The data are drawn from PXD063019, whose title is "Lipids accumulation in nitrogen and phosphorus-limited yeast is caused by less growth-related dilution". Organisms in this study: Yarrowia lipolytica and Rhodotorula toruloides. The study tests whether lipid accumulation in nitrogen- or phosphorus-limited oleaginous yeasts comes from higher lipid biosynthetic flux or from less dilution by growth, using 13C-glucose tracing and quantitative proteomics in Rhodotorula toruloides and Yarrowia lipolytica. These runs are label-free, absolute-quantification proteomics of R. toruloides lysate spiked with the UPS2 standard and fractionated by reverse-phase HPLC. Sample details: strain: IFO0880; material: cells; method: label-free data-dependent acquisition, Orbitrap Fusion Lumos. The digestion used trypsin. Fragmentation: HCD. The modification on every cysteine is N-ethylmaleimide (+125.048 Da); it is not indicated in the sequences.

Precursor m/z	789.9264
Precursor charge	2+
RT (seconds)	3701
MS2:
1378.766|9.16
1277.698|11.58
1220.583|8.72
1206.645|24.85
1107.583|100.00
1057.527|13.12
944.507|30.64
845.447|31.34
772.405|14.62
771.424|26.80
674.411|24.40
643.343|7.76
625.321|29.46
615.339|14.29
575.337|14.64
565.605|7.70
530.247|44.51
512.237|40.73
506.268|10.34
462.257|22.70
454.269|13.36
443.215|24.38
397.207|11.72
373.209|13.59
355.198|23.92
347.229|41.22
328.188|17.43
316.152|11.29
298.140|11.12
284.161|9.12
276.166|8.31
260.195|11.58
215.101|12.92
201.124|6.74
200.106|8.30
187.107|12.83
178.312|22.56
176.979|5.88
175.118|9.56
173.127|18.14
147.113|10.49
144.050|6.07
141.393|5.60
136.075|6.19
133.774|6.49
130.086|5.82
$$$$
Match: SLTAVYVDQNLVTR
Assignment confidence: very high
Mass error: -1.9 ppm | Precursor neutral mass: 1577.838 Da | Peptide ends: one end was not made by the enzyme
Annotated peaks:
* 175.118 = y1
* 276.166 = y2
* 845.447 = y7
* 944.507 = y8
* 1107.583 = y9
* 1206.645 = y10
* 1277.698 = y11
* 201.124 = b2
* 373.209 = b4
* 284.161 = b3-H2O
* 355.198 = b4-H2O
* 454.269 = b5-H2O
* 173.127 = a2
* 136.075 = imm(Y)